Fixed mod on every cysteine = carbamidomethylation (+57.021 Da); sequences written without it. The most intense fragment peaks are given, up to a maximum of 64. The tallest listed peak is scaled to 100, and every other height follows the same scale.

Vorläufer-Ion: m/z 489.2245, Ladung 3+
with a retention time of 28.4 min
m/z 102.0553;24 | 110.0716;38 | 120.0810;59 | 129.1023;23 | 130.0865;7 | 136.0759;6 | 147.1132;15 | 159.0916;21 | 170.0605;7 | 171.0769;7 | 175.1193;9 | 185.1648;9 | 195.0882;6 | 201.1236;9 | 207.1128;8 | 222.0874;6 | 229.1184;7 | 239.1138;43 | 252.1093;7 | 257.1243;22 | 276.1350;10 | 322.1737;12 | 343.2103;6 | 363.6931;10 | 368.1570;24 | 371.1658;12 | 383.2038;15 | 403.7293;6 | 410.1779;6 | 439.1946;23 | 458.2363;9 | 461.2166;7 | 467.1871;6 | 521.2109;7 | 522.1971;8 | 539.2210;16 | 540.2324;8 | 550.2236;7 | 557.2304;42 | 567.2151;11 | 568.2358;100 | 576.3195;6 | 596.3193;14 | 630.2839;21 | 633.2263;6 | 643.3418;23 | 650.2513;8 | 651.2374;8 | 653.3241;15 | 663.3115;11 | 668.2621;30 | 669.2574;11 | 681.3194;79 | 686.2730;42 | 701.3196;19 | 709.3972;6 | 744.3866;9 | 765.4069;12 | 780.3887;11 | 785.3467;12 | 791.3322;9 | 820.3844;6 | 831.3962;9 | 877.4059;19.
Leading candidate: THEAEIVEGENHT
Est. probability: 99%
Next best: none
Formula: C60H92N18O25 | Calculated monoisotopic mass: 1464.6481 Da | Precursor error: +2.4 ppm | Bonds covered: 9 of 12 | From protein: Filamin-A (FLNA, P21333) | Position in protein: 2185-2197 | Neutral mass: 1464.652 Da | Order not shown by the fragments: T1-H2, G9-E10, H12-T13
Peak annotations:
m/z 102.0553;24 <y_1-H2O> | 110.0716;38 <imm. H> | 120.0810;59 <n/a> | 129.1023;23 <n/a> | 130.0865;7 <n/a> | 136.0759;6 <n/a> | 147.1132;15 <n/a> | 159.0916;21 <n/a> | 170.0605;7 <n/a> | 171.0769;7 <n/a> | 175.1193;9 <n/a> | 185.1648;9 <n/a> | 195.0882;6 <n/a> | 201.1236;9 <int VE-CO> | 207.1128;8 <n/a> | 222.0874;6 <n/a> | 229.1184;7 <int VE> | 239.1138;43 <b_2> | 252.1093;7 <int NH> | 257.1243;22 <y_2> | 276.1350;10 <n/a> | 322.1737;12 <n/a> | 343.2103;6 <n/a> | 363.6931;10 <n/a> | 368.1570;24 <b_3> | 371.1658;12 <y_3> | 383.2038;15 <n/a> | 403.7293;6 <n/a> | 410.1779;6 <n/a> | 439.1946;23 <b_4> | 458.2363;9 <n/a> | 461.2166;7 <n/a> | 467.1871;6 <int HEAE> | 521.2109;7 <n/a> | 522.1971;8 <n/a> | 539.2210;16 <y_5-H2O> | 540.2324;8 <n/a> | 550.2236;7 <b_5-H2O> | 557.2304;42 <y_5> | 567.2151;11 <n/a> | 568.2358;100 <b_5> | 576.3195;6 <n/a> | 596.3193;14 <n/a> | 630.2839;21 <n/a> | 633.2263;6 <n/a> | 643.3418;23 <n/a> | 650.2513;8 <n/a> | 651.2374;8 <n/a> | 653.3241;15 <a_6> | 663.3115;11 <b_6-H2O> | 668.2621;30 <y_6-H2O> | 669.2574;11 <n/a> | 681.3194;79 <b_6> | 686.2730;42 <y_6> | 701.3196;19 <n/a> | 709.3972;6 <n/a> | 744.3866;9 <n/a> | 765.4069;12 <n/a> | 780.3887;11 <b_7> | 785.3467;12 <y_7> | 791.3322;9 <n/a> | 820.3844;6 <n/a> | 831.3962;9 <n/a> | 877.4059;19 <n/a>.

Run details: The sample was taken from Homo sapiens. Fragmented using HCD.